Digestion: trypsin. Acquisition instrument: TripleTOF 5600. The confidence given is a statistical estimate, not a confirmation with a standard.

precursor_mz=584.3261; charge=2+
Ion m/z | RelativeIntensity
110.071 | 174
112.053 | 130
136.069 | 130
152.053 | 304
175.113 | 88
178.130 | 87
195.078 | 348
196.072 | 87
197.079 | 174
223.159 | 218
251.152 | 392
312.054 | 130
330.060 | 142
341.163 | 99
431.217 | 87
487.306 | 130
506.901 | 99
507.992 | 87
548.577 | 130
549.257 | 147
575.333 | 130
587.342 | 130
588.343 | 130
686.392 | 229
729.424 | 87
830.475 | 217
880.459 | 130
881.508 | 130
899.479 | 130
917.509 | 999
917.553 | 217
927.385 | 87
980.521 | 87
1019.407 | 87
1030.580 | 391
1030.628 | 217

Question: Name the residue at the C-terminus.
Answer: R (arginine).

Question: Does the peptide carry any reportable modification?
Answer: No, none to report.

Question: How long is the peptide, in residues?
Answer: Residues: 10.

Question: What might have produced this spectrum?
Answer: HLSTEIIQAR
Chance of being right: 99%

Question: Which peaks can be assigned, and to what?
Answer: 487.31 y(4); 729.42 y(6); 830.48 y(7); 917.51 y(8); 1030.58 y(9); 251.15 b(2); 223.16 a(2); 575.33 p-H2O²⁺; 431.22 internal LSTE; 110.07 immonium H